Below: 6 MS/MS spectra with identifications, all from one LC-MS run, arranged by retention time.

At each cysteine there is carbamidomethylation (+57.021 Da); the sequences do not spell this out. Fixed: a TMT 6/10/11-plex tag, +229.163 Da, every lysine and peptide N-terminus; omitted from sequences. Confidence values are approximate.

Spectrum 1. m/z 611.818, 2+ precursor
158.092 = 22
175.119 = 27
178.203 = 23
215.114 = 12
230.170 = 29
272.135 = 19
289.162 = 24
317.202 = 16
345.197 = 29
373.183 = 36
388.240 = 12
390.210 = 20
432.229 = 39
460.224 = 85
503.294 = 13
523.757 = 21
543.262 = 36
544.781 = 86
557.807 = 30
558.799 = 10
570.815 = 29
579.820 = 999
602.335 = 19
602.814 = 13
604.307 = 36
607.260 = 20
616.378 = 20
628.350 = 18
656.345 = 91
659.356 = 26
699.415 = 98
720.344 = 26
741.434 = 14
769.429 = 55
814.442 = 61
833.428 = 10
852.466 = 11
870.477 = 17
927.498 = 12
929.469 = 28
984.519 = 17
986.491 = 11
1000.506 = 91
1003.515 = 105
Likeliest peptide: DDM(ox)LITGGR
Est. probability: 0.99
Calculated mass: 1221.6226 Da | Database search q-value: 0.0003
Fragment ions:
prec-CH4SO++: 579.82
y7-CH4SO: 699.42
b4-CH4SO: 656.35
b2: 460.22
y8-CH4SO: 814.44
b5-CH4SO: 769.43
a2: 432.23
y4-NH3: 373.18
b3-CH4SO: 543.26
intact tag: 230.17
b1: 345.20
y1: 175.12
b4: 720.34
y3: 289.16
y1-NH3: 158.09
b3: 607.26
y6: 616.38
y4: 390.21
y3-NH3: 272.14
b6-CH4SO: 870.48
b8-CH4SO: 984.52
a1: 317.20
prec-H2O++: 602.81
y5: 503.29
y2-NH3: 215.11
b7-CH4SO: 927.50
b5: 833.43

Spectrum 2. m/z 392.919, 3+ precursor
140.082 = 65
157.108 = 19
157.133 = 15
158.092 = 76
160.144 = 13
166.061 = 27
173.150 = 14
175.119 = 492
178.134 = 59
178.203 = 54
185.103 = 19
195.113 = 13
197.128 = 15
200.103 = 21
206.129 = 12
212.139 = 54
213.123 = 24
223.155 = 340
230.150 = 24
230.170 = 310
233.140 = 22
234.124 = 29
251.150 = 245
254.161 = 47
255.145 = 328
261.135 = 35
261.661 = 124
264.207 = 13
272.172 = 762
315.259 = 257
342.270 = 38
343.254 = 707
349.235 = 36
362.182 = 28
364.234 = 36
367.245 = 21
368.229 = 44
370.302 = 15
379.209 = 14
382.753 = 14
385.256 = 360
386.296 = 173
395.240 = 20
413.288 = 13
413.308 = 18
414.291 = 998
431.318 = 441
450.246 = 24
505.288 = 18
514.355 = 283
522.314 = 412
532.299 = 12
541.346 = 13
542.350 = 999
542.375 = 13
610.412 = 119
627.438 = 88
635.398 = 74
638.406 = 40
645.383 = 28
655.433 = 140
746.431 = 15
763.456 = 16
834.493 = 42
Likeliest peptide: LAQIHIPR
Est. probability: 0.99
Calculated mass: 1175.7342 Da | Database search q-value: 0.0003 | From protein: Alpha-1-antitrypsin 1-5 (Serpina1e, Q00898)
Fragment ions:
b3: 542.35
b2: 414.29
y2: 272.17
b1: 343.25
y1: 175.12
y4: 522.31
y3: 385.26
int(IH-CO): 223.16
y2-NH3: 255.15
intact tag: 230.17
a3: 514.36
a1: 315.26
int(IH): 251.15
a2: 386.30
b4: 655.43
y4++: 261.66
a4: 627.44
y1-NH3: 158.09
y5: 635.40
y2-H2O: 254.16
y3-NH3: 368.23
y7: 834.49
b4-NH3: 638.41
int(IHI): 364.23
int(AQIH): 450.25
y3-H2O: 367.25
int(AQ): 200.10
y1-H2O: 157.11
y4-NH3: 505.29
y6: 763.46
y6-NH3: 746.43
int(QIH): 379.21

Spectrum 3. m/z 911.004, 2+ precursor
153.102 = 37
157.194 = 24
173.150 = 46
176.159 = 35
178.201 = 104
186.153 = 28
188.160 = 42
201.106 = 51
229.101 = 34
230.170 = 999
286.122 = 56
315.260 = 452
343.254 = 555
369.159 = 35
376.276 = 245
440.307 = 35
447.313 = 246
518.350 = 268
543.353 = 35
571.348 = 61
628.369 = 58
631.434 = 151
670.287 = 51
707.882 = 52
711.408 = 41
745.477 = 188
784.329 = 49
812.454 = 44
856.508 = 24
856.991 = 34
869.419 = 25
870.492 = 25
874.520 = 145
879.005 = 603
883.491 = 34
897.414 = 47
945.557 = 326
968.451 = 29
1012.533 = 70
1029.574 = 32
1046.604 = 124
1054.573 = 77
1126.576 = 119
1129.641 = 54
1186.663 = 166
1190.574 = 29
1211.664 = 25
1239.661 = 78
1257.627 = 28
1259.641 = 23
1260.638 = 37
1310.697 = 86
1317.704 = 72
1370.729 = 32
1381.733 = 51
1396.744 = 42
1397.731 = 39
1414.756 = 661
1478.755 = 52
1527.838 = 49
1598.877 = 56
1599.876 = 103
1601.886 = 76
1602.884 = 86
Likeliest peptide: LPMGM(ox)TAENLAAK
Est. probability: 0.99
Calculated mass: 1819.9942 Da | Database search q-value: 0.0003 | From protein: 3-ketoacyl-CoA thiolase, mitochondrial (Acaa2, Q8BWT1)
Fragment ions:
intact tag: 230.17
y12-CH4SO: 1414.76
prec-CH4SO++: 879.01
b1: 343.25
a1: 315.26
y7: 945.56
y3: 518.35
y2: 447.31
y1: 376.28
y5: 745.48
y10-CH4SO: 1186.66
y4: 631.43
y6: 874.52
y8: 1046.60
b9-CH4SO: 1126.58
b11-CH4SO: 1310.70
b10-CH4SO: 1239.66
y11-CH4SO: 1317.70
b8-CH4SO: 1012.53
b3: 571.35
b4: 628.37
int(PMG): 286.12
y9-CH4SO: 1129.64
y12: 1478.76
b12-CH4SO: 1381.73
b6-CH4SO: 812.45
b5-CH4SO: 711.41
b2: 440.31
a3: 543.35
b7-CH4SO: 883.49
y8-NH3: 1029.57
b9: 1190.57
y6-H2O: 856.51

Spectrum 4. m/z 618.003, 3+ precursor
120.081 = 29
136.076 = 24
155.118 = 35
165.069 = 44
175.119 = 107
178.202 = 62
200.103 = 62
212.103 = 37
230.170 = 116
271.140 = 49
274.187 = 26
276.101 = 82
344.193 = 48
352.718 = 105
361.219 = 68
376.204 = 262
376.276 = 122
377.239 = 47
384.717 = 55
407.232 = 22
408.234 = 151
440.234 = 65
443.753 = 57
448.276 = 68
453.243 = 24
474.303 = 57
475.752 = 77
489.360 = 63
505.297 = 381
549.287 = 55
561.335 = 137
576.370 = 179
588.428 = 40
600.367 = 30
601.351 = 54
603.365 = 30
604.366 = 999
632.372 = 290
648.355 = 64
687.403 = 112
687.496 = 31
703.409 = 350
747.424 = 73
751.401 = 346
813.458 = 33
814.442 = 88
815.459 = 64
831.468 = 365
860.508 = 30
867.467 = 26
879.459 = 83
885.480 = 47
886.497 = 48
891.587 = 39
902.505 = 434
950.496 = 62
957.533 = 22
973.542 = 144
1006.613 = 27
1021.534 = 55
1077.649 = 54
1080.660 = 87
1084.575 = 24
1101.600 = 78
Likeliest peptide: FAGVM(ox)QAAQAASISVR
Est. probability: 0.99
Calculated mass: 1850.9876 Da | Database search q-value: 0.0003 | From protein: Hydroxymethylglutaryl-CoA lyase, mitochondrial (Hmgcl, P38060)
Fragment ions:
b4: 604.37
y9: 902.51
b3: 505.30
y8: 831.47
y7: 703.41
b5: 751.40
y6: 632.37
a4: 576.37
y10: 973.54
y5: 561.34
intact tag: 230.17
b5-CH4SO: 687.40
y1: 175.12
y8-NH3: 814.44
b6: 879.46
int(M(ox)Q): 276.10
y11: 1101.60
y3: 361.22
b2: 448.28
b6-CH4SO: 815.46
int(QA): 200.10
b7: 950.50
y4: 474.30
b8: 1021.53
int(QAA): 271.14
b7-CH4SO: 886.50
y3-NH3: 344.19
b1: 377.24
y9-NH3: 885.48
y8-H2O: 813.46
imm. F: 120.08
y2: 274.19
y11-NH3: 1084.58
y8-H2O++: 407.23
b8-CH4SO: 957.53

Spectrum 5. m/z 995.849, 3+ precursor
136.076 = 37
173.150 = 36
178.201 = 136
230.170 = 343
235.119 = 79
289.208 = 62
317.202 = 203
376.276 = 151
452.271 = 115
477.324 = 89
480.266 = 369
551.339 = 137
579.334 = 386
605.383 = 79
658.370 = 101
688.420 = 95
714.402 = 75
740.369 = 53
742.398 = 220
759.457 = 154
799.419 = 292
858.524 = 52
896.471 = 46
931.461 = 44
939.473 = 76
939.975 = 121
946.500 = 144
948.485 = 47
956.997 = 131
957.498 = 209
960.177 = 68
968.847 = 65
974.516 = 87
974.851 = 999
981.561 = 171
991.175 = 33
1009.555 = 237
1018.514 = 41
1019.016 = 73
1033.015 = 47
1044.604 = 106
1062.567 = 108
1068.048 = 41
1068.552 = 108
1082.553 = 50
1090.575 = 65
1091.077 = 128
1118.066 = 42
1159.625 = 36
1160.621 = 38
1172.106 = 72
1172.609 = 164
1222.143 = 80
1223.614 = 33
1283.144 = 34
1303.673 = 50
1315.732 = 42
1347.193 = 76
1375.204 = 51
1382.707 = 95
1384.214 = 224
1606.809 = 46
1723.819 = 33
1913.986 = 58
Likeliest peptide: SYVYGPIPHTFDRDWVAM(ox)QTK
Est. probability: 0.99
Calculated mass: 2984.5260 Da | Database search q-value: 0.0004 | From protein: Cytochrome c oxidase subunit 4 isoform 1, mitochondrial (Cox4i1, P19783)
Fragment ions:
b3: 579.33
b2: 480.27
intact tag: 230.17
b5: 799.42
b7: 1009.56
b4: 742.40
b1: 317.20
a7: 981.56
y5-CH4SO: 759.46
y1: 376.28
a3: 551.34
b14++ M+1: 939.98
a2: 452.27
y7-CH4SO: 1044.60
y4-CH4SO: 688.42
y2: 477.32
prec-CH4SO+++: 974.52
y3: 605.38
b14++: 939.47
a4: 714.40
a1: 289.21
y6-CH4SO: 858.52
b6: 896.47
b12: 1606.81
y13-H2O++: 931.46
y9-CH4SO: 1315.73
y8-CH4SO M+1: 1160.62
imm. Y: 136.08
y8-CH4SO: 1159.63

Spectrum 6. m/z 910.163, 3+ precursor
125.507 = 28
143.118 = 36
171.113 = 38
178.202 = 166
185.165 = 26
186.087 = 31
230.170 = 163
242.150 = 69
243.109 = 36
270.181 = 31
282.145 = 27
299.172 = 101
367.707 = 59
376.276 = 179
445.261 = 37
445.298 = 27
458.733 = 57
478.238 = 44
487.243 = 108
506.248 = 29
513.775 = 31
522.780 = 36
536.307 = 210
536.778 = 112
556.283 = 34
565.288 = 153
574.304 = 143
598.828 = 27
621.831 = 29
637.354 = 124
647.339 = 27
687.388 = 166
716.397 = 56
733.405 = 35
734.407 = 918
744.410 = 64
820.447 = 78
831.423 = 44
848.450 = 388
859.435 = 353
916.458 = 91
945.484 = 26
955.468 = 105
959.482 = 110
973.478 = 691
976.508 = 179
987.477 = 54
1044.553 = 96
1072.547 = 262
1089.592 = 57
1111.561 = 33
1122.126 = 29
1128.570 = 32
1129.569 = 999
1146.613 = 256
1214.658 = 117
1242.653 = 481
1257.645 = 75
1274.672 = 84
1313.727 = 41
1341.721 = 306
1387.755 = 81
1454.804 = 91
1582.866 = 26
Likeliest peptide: TNELGDGGVGLVLQGLQNPTCK
Est. probability: 0.99
Calculated mass: 2727.4631 Da | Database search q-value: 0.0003 | From protein: Ribonuclease inhibitor (Rnh1, Q91VI7)
Fragment ions:
b10: 1129.57
y4: 734.41
b8: 973.48
b11: 1242.65
y5: 848.45
b6: 859.44
b12: 1341.72
b9: 1072.55
y8: 1146.61
y2: 536.31
y6: 976.51
y1: 376.28
b4: 687.39
intact tag: 230.17
b3: 574.30
y3: 637.35
a11: 1214.66
y6-NH3: 959.48
b8-H2O: 955.47
int(LQG): 299.17
a9: 1044.55
b13: 1454.80
b7: 916.46
y9: 1274.67
y10: 1387.76
y9-NH3: 1257.65
int(LQ): 242.15
b5: 744.41
y4++: 367.71
y7: 1089.59
y4-H2O: 716.40
y5-NH3: 831.42
a12: 1313.73
int(LG): 171.11
b2: 445.26
int(QN): 243.11
int(LG-CO): 143.12
b10-H2O: 1111.56
int(VGL): 270.18
int(QG): 186.09
a8: 945.48
b14: 1582.87

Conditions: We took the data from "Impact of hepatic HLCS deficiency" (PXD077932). The sample was sourced from Mus musculus. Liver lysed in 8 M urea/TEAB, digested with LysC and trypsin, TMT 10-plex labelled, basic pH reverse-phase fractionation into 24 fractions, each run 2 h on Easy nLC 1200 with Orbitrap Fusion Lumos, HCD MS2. Sample conditions: run type: fraction series; material: liver; genotype: Hlcs floxed; time: 24 h fasted; tmt mix: eGFP-injected control and iCre-injected Hlcs liver knockout; fraction: 9. Proteins were digested with trypsin. Acquired on Orbitrap Fusion Lumos with HCD.